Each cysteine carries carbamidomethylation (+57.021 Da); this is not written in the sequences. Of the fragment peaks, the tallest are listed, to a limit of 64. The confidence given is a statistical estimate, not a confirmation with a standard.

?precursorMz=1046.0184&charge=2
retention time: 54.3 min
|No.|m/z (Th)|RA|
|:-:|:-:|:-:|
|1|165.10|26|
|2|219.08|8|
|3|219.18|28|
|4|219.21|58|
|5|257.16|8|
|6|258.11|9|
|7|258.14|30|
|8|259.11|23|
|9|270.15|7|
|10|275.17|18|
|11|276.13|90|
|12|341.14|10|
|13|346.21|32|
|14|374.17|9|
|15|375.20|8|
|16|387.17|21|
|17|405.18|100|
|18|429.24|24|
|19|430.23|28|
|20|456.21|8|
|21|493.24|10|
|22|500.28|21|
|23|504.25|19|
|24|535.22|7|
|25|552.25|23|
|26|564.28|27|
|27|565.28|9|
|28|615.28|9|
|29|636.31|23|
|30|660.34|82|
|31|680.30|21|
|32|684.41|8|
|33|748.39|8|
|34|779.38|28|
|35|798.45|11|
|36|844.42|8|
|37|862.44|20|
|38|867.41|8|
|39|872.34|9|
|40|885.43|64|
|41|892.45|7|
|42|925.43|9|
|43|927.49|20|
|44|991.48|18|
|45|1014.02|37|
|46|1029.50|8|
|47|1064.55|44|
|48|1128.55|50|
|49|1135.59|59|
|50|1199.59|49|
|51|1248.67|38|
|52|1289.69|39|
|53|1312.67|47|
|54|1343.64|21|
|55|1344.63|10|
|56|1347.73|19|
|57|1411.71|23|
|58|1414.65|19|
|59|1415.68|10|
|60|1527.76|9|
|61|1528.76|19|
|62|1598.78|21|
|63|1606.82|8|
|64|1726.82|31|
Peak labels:
275.17 → y2
346.21 → y3
493.24 → y4
564.28 → y5
748.39 → y7
862.44 → y8
991.48 → y9
1128.55 → y10
1199.59 → y11
1312.67 → y12
1411.71 → y13
276.13 → b2
405.18 → b3
552.25 → b4
680.30 → b5
779.38 → b6
892.45 → b7
1343.64 → b11
1414.65 → b12
1527.76 → b13
1598.78 → b14
257.16 → y2-H2O
258.14 → y2-NH3
429.24 → y4-CH4SO
500.28 → y5-CH4SO
660.34 → y6-NH3
684.41 → y7-CH4SO
798.45 → y8-CH4SO
927.49 → y9-CH4SO
1064.55 → y10-CH4SO
1135.59 → y11-CH4SO
1248.67 → y12-CH4SO
1347.73 → y13-CH4SO
259.11 → b2-NH3
387.17 → b3-H2O
535.22 → b4-NH3
1014.02 → parent-CH4SO²⁺
219.08 → int. AM[Oxidation]
375.20 → int. FQV
504.25 → int. EFQV
Ranking:
1. FQEFQVIAHENALAM[Oxidation]AQK (99%)
Mods: oxidation on M15 | Theoretical neutral mass: 2090.0255 Da | Explained intensity: 72% | Backbone bonds with an ion: 15 of 17 | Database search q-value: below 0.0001 | Species: Drosophila melanogaster | Neutral mass: 2090.022 Da

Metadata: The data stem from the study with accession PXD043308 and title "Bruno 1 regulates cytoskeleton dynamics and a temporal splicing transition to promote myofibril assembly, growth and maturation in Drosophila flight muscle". The analysed material came from Drosophila melanogaster. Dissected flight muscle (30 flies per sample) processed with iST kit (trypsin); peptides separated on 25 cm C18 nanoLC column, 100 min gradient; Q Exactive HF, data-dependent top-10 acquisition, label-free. The sample: material: flight muscle. The protease here was trypsin. Instrument: Q Exactive HF; fragmentation: HCD.